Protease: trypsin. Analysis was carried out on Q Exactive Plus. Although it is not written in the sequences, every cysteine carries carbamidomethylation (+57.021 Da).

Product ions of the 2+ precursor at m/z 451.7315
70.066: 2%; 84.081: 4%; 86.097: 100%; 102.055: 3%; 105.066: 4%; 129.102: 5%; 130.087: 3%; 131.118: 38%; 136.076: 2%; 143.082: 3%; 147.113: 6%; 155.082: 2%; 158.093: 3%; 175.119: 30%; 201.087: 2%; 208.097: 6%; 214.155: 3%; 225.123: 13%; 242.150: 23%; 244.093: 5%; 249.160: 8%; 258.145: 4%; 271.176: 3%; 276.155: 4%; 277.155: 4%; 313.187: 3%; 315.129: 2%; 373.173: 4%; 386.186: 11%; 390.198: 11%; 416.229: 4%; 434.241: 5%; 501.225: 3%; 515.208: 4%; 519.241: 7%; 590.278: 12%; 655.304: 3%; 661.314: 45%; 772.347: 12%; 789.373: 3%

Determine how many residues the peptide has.
8 residues long.

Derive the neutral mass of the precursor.
That works out to 901.448 Da: (m/z − 1.00728) × 2.

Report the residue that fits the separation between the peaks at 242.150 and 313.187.
Observed difference: 71.037. Matching residue: alanine (A). Residue mass: 71.037.

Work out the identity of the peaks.
y1	147.113
y2	276.155
y3	390.198
y4	519.241
y5	590.278
y6	661.314
y7	789.373
b2	242.150
b3	313.187
y1-H2O	129.102
y1-NH3	130.087
y2-H2O	258.145
y3-NH3	373.173
y4-H2O	501.225
y7-NH3	772.347
y7-H2O++	386.186
b2-NH3	225.123
a2	214.155
internal AA	143.082
internal AE	201.087
internal EN	244.093
internal AEN	315.129
Imm-K-NH3	84.081
Imm-L/I	86.097
Imm-E	102.055

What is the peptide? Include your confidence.
  LQAAENEK (confidence 99%)

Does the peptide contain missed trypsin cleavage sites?
No.

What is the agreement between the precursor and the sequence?
We calculate m/z 451.7325, so the error is -2.3 ppm.

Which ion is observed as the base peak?
It is Imm-L/I at m/z 86.097: the immonium ion of leucine or isoleucine.

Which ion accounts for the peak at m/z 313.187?
The ion at m/z 313.187 is b3, corresponding to the first 3 residues (LQA), charge 1+.